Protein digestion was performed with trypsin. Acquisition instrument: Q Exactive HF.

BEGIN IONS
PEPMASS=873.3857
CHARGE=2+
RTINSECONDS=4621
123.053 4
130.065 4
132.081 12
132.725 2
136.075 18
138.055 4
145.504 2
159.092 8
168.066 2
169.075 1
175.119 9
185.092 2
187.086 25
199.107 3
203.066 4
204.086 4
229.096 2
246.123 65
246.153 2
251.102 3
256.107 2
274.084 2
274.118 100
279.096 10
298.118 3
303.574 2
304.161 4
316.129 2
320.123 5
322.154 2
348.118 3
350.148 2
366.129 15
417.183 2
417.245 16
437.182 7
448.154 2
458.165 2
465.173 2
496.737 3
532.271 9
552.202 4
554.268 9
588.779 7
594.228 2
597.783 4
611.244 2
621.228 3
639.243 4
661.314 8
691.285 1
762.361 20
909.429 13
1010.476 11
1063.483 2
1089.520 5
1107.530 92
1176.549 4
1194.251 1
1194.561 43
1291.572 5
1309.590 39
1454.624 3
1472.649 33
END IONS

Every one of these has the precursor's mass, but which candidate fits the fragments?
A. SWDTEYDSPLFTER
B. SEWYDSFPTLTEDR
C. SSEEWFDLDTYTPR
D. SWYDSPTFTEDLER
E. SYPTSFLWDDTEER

Option D, SWYDSPTFTEDLER.

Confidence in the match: 0.99
Identified fragments:
136.075	imm. Y
159.092	imm. W
175.119	y1
185.092	int(SP)
199.107	int(PT)
203.066	int(DS)
246.123	a2
251.102	int(YD-CO)
256.107	b2-H2O
274.118	b2
279.096	int(YD)
304.161	y2
322.154	int(WY-CO)
348.118	int(YDS-H2O)
350.148	int(WY)
366.129	int(YDS)
417.245	y3
437.182	b3
465.173	int(WYD)
496.737	y8-H2O++
532.271	y4
554.268	y9++
588.779	y10-H2O++
597.783	y10++
611.244	a5
621.228	b5-H2O
639.243	b5
661.314	y5
762.361	y6
909.429	y7
1010.476	y8
1089.520	y9-H2O
1107.530	y9
1176.549	y10-H2O
1194.561	y10
1291.572	y11-H2O
1309.590	y11
1472.649	y12